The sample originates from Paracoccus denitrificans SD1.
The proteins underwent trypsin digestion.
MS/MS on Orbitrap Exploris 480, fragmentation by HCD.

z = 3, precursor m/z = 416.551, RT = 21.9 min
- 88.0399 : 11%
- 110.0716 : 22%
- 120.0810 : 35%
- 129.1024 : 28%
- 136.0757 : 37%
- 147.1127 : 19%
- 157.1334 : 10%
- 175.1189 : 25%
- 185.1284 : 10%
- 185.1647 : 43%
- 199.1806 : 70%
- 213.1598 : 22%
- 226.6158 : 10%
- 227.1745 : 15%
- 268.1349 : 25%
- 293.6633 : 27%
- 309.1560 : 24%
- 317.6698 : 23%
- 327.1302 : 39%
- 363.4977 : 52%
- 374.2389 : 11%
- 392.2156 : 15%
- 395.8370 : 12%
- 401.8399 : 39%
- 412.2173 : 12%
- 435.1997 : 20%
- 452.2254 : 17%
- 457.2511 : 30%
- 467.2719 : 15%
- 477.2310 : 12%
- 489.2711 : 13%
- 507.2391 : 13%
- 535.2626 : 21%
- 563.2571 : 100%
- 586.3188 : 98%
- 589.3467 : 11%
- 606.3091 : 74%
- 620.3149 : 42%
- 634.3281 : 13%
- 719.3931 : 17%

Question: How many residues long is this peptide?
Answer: Length: 10 residues.

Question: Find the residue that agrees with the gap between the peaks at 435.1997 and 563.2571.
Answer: The two peaks differ by 128.0574; this matches glutamine (Q), residue mass 128.0586.

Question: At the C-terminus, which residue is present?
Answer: Lysine, symbol K.

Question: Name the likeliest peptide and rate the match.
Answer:
  YRDQVPDNLK	almost certain

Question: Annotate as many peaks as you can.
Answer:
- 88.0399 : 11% D immonium
- 110.0716 : 22% unknown
- 120.0810 : 35% unknown
- 129.1024 : 28% y1-H2O
- 136.0757 : 37% Y immonium
- 147.1127 : 19% y1
- 157.1334 : 10% unknown
- 175.1189 : 25% unknown
- 185.1284 : 10% unknown
- 185.1647 : 43% unknown
- 199.1806 : 70% unknown
- 213.1598 : 22% unknown
- 226.6158 : 10% unknown
- 227.1745 : 15% unknown
- 268.1349 : 25% unknown
- 293.6633 : 27% y5^2
- 309.1560 : 24% unknown
- 317.6698 : 23% unknown
- 327.1302 : 39% internal-PDN
- 363.4977 : 52% unknown
- 374.2389 : 11% y3
- 392.2156 : 15% unknown
- 395.8370 : 12% unknown
- 401.8399 : 39% unknown
- 412.2173 : 12% unknown
- 435.1997 : 20% b3
- 452.2254 : 17% unknown
- 457.2511 : 30% unknown
- 467.2719 : 15% unknown
- 477.2310 : 12% unknown
- 489.2711 : 13% y4
- 507.2391 : 13% unknown
- 535.2626 : 21% a4
- 563.2571 : 100% b4
- 586.3188 : 98% y5
- 589.3467 : 11% unknown
- 606.3091 : 74% unknown
- 620.3149 : 42% unknown
- 634.3281 : 13% unknown
- 719.3931 : 17% unknown

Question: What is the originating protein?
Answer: Putative chromosome segregation SMC protein (Pden_1524, A1B280), residues 163 to 172.

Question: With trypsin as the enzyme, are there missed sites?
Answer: Missed sites: 1, after R2.

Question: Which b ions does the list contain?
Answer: b3 and b4.